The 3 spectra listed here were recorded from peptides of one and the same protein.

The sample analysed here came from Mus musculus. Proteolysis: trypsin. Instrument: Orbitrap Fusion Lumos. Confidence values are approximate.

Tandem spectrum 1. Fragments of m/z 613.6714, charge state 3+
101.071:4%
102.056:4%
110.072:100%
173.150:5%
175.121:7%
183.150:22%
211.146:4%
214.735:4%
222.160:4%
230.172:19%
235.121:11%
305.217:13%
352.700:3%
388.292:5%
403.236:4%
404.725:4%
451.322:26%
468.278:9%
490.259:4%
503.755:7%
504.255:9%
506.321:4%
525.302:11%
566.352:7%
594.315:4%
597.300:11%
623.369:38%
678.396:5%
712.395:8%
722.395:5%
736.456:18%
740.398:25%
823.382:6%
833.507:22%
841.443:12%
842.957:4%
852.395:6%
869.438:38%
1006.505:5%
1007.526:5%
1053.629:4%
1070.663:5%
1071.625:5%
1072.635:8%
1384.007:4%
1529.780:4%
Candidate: (+304.21)-YGSQEHPIGDK(+304.21)
Confidence: almost certain
Ions assigned: y1 = 451.32 | y2 = 566.35 | y3 = 623.37 | y4 = 736.46 | y5 = 833.51 | b1 = 468.28 | b2 = 525.30 | b4 = 740.40 | b5 = 869.44 | b6 = 1006.51 | b6++ = 503.76 | b3-H2O = 594.32 | b4-H2O = 722.40 | b5-NH3 = 852.40 | a4 = 712.40 | a5 = 841.44 | internal-PI-CO = 183.15 | internal-PI = 211.15 | internal-HP = 235.12 | imm Q = 101.07 | imm E = 102.06 | imm H = 110.07 | tag ion = 305.22

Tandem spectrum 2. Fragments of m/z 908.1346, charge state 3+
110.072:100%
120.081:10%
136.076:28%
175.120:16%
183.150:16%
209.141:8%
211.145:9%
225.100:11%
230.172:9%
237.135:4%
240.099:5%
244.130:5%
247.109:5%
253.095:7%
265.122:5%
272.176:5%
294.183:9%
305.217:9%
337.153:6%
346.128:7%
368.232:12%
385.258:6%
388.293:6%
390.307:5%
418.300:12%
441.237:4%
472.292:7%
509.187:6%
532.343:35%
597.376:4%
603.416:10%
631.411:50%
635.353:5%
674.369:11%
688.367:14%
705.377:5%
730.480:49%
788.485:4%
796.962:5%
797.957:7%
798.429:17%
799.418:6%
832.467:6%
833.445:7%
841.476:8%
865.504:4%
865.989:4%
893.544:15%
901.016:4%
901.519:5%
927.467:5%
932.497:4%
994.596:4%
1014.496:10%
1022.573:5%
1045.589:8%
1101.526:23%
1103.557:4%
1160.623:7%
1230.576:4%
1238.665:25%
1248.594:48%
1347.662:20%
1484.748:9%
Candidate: (+304.21)-LNVVYTEDHVFSSEYYSPLR
Confidence: almost certain
Ions assigned: y1 = 175.12 | y3 = 385.26 | y4 = 472.29 | y5 = 635.35 | y7 = 927.47 | y8 = 1014.50 | y9 = 1101.53 | y10 = 1248.59 | y11 = 1347.66 | b1 = 418.30 | b2 = 532.34 | b3 = 631.41 | b4 = 730.48 | b5 = 893.54 | b6 = 994.60 | b8 = 1238.67 | b9++ = 688.37 | y3-NH3 = 368.23 | y10-H2O = 1230.58 | a1 = 390.31 | a3 = 603.42 | internal-PL-CO = 183.15 | internal-HV-CO = 209.14 | internal-PL = 211.15 | internal-DH-CO = 225.10 | internal-HV = 237.14 | internal-YT-H2O = 247.11 | internal-DH = 253.10 | internal-YT = 265.12 | internal-TED = 346.13 | internal-YTED = 509.19 | imm H = 110.07 | imm F = 120.08 | imm Y = 136.08 | tag ion = 305.22

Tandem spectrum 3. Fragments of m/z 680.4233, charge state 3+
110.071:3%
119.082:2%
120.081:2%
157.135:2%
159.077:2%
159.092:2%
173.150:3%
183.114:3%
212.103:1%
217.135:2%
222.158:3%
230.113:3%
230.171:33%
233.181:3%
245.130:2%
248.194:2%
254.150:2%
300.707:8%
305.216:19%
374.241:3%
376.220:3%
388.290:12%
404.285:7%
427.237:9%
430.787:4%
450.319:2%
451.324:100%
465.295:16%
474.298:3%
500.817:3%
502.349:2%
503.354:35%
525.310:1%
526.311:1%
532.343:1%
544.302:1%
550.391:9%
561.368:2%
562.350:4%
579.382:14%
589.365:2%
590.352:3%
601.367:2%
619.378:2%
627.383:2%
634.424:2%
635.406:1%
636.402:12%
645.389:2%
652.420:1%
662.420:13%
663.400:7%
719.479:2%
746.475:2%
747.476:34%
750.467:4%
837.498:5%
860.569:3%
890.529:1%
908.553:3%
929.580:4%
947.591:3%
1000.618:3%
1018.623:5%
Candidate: (+304.21)-VVPFISAIASAEVK(+304.21)
Confidence: almost certain
Ions assigned: y1 = 451.32 | y2 = 550.39 | y4 = 750.47 | y5 = 837.50 | y6 = 908.55 | y9++ = 590.35 | b1 = 404.29 | b2 = 503.35 | b4 = 747.48 | b5 = 860.57 | b6 = 947.59 | b7 = 1018.62 | y6-H2O = 890.53 | b6-H2O = 929.58 | b7-H2O = 1000.62 | a4 = 719.48 | internal-SA = 159.08 | internal-ASA-H2O = 212.10 | internal-PF-CO = 217.14 | internal-ASA = 230.11 | internal-PF = 245.13 | imm F = 120.08 | tag ion = 305.22

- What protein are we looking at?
  Ras GTPase-activating protein 3 (Rasa3, Q60790).

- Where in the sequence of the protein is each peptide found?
  LNVVYTEDHVFSSEYYSPLR (285-304), VVPFISAIASAEVK (348-361), YGSQEHPIGDK (807-817).

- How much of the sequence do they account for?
  45/834 residues (5%).